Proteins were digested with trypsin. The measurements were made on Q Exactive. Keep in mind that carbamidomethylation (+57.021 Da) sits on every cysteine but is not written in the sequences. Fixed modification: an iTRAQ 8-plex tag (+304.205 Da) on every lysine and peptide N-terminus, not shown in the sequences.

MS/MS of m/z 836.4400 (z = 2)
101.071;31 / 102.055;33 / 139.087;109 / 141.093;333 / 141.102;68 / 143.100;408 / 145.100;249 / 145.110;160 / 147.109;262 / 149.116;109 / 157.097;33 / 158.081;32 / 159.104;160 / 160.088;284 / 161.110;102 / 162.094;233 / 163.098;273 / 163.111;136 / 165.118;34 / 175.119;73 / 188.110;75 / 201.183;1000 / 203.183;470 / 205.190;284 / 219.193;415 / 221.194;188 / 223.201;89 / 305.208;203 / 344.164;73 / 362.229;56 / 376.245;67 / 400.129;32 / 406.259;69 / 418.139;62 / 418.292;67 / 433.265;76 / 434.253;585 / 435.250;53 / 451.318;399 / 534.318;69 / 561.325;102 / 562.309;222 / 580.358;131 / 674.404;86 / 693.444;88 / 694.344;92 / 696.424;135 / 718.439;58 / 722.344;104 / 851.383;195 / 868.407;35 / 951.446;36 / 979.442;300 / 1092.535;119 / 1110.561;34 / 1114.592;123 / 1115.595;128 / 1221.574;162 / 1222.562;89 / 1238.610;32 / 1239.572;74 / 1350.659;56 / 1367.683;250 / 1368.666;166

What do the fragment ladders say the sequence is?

The neutral mass is 1670.865 Da for the 2+ precursor at m/z 836.4400.

We read the y series from the C-terminus, starting from water plus a proton (19.018):
y1 451.318: +432.300 = K(+304.21)
y2 580.358: +129.040 = E
y3 693.444: +113.086 = L/I
y? 1110.561: +417.117 = an unresolved gap
MH+ exceeds the last y ion by 561.31, corresponding to a gap, perhaps A + W, or E + Q, after taking off the terminal +304.21

b ladder (N-terminus first), start = proton (1.007):
b1 434.253: +433.246 = E with the terminal +304.21
b2 562.309: +128.056 = Q
b3 722.344: +160.035 = C(+57.02)
b4 851.383: +129.039 = E
b5 979.442: +128.059 = Q
b6 1092.535: +113.093 = L/I
b7 1221.574: +129.039 = E
The whole peptide (MH+ - H2O) lies 432.29 above the last b ion, matching K(+304.21)

With a calculated mass of 1670.876 Da, EQCEQLEK is the matched peptide. The mass differences alone cannot distinguish L from I.

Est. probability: 0.99
Fragment ions: [(451.318, "y1"), (580.358, "y2"), (693.444, "y3"), (1110.561, "y6"), (434.253, "b1"), (562.309, "b2"), (722.344, "b3"), (851.383, "b4"), (979.442, "b5"), (1092.535, "b6"), (1221.574, "b7"), (406.259, "a1"), (534.318, "a2"), (694.344, "a3"), (951.446, "a5"), (400.129, "int. QCE-18"), (418.139, "int. QCE"), (101.071, "imm(Q)"), (102.055, "imm(E)")]